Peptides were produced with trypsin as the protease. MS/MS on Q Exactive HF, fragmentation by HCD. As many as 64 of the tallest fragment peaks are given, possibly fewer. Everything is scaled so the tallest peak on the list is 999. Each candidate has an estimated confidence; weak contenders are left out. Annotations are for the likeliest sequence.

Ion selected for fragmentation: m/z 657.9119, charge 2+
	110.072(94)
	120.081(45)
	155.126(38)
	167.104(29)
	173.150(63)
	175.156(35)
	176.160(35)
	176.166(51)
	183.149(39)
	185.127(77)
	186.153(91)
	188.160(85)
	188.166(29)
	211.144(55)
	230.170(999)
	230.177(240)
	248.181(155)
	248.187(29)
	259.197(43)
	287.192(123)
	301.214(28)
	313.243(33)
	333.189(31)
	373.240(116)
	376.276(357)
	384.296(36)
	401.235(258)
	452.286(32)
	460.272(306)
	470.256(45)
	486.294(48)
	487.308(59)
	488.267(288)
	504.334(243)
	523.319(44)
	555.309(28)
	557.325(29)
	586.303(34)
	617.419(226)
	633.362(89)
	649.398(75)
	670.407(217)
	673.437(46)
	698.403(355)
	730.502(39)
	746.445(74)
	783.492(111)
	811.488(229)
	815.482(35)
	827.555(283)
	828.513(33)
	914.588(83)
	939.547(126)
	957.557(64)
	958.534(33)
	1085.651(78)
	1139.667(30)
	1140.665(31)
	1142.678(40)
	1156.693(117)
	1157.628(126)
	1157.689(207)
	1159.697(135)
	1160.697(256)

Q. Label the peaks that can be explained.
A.
183.149,int(PL-CO)
211.144,int(PL)
230.170,tag ion
259.197,a1
287.192,b1
373.240,a2
376.276,y1
401.235,b2
452.286,int(PLLQ)
460.272,a3
470.256,b3-H2O
487.308,y2-NH3
488.267,b3
504.334,y2
617.419,y3
649.398,precursor-NH3^2
670.407,a5
698.403,b5
730.502,y4
783.492,a6
811.488,b6
827.555,y5
914.588,y6
939.547,b7

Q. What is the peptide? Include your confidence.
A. [TMT6plex]-GNSPLLQK[TMT6plex]
Probability: 99%
Not ruled out: n/a

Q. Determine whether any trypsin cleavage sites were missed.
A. It has none.